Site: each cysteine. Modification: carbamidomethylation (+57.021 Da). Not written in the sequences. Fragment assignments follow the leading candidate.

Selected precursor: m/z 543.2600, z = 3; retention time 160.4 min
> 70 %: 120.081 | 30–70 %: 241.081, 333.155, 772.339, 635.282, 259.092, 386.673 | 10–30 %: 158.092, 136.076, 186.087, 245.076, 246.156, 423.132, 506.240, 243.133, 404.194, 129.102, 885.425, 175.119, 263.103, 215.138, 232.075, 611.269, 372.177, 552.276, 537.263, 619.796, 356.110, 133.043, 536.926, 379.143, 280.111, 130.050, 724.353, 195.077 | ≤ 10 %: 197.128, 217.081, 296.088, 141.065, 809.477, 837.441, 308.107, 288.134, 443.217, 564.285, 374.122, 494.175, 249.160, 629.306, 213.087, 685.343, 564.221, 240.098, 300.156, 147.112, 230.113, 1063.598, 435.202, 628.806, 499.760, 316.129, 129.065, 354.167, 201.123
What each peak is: 175.119 [y1] | 246.156 [y2] | 506.240 [y4] | 635.282 [y5] | 772.339 [y6] | 386.673 [y6²⁺] | 885.425 [y7] | 443.217 [y7²⁺] | 499.760 [y8²⁺] | 564.285 [y9²⁺] | 628.806 [y10²⁺] | 685.343 [y11²⁺] | 259.092 [b2] | 372.177 [b3] | 158.092 [y1-NH3] | 619.796 [y10-H2O²⁺] | 241.081 [b2-H2O] | 354.167 [b3-H2O] | 629.306 [y10²⁺ M+1]
Sequence: Q[+0.9840]ELEEILHEMEAR
Posterior probability: 65%
Close rivals: QELEEILHEMEAR at M+1 - 35%
Either deamidation, or the instrument picked a heavier isotope.
From protein: Myosin-11 (MYH11, P35749)
Protein positions: 918-930
Protein's organism: Homo sapiens
Measured neutral mass: 1626.758 Da

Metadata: The sample is from Homo sapiens. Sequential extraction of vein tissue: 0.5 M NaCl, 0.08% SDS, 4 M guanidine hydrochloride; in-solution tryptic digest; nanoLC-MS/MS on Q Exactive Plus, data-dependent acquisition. Conditions of this sample: material: saphenous vein tissue; clinical group: normal saphenous vein; extract: 4 M guanidine hydrochloride extract. The digestion used trypsin. Frag. method: HCD.